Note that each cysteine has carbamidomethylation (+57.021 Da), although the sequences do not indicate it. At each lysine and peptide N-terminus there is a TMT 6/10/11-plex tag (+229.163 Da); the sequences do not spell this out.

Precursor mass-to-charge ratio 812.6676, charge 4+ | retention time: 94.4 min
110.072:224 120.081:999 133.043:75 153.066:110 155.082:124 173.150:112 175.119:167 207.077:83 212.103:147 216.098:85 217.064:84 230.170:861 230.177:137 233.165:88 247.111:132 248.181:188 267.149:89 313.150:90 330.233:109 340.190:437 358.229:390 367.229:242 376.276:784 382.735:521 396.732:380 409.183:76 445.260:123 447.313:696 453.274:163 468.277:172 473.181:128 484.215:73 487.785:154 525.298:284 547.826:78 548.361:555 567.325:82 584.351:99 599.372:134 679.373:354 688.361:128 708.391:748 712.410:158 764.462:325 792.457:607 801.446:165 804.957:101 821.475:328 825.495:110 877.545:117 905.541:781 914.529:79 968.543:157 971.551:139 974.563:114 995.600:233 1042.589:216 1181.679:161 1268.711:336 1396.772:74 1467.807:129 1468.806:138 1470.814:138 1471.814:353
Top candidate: HTGPGILS(-18.01)M(+15.99)ANAGPNTNGSQFFICTAK [85%]
Theoretical neutral mass: 3246.6320 Da | Cleavages seen: 13 of 26 | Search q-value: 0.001 | Organism: Homo sapiens | Order not shown by the fragments: P4-G5, M9-F21
What each peak is: 376.28 y1, 447.31 y2, 548.36 y3, 708.39 y4, 821.48 y5, 968.54 y6, 367.23 b1, 468.28 b2, 525.30 b3, 679.37 b5, 340.19 b5^2, 792.46 b6, 396.73 b6^2, 905.54 b7, 453.27 b7^2, 974.56 b8, 487.79 b8^2, 764.46 a6, 877.55 a7, 155.08 internal GP, 212.10 internal PN, 216.10 internal NT, 217.06 internal S(-18.01)M(+15.99), 313.15 internal PNT, 484.22 internal PNTNG, 110.07 imm(H), 120.08 imm(F), 133.04 imm(C(cam)), 230.17 tag ion

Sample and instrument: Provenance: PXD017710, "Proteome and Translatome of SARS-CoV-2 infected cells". Taxon: Homo sapiens. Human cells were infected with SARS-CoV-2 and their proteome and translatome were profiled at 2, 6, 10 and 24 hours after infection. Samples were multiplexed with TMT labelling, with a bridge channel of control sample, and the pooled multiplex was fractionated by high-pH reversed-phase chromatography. Protein digestion was performed with trypsin. Instrument used: Q Exactive HF. Fragmentation used: HCD.